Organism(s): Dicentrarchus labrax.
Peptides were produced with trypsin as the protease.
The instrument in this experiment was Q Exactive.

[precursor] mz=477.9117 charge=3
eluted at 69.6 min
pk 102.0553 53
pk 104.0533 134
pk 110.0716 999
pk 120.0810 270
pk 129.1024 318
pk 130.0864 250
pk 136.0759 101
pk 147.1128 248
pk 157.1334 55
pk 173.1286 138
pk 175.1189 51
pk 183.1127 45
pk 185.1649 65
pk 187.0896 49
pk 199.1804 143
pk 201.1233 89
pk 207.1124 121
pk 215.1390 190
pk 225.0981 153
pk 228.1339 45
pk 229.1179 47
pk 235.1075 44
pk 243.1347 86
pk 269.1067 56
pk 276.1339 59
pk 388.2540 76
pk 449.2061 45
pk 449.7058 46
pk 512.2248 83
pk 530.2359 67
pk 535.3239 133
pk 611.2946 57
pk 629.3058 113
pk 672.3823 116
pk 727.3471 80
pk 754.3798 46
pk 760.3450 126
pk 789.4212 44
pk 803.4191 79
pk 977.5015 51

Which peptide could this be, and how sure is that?
- HSFSAVMHFAGLK	0.99

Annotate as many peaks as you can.
147.1128: y1 | 388.2540: y4 | 535.3239: y5 | 672.3823: y6 | 803.4191: y7 | 225.0981: b2 | 530.2359: b5 | 629.3058: b6 | 760.3450: b7 | 449.2061: b8++ | 129.1024: y1-H2O | 130.0864: y1-NH3 | 512.2248: b5-H2O | 611.2946: b6-H2O | 207.1124: int(SF-CO) | 235.1075: int(SF) | 269.1067: int(MH) | 276.1339: int(FAG) | 104.0533: Imm-M | 110.0716: Imm-H | 120.0810: Imm-F | 449.7058: b8++ isotope

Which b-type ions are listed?
b2, b5, b6, b7 and b8.

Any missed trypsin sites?
Missed sites: 0.

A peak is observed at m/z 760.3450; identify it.
It is b7 at m/z 760.3450: the first 7 residues (HSFSAVM), charge 1+.

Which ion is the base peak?
Identity of m/z 110.0716: Imm-H - the immonium ion of histidine.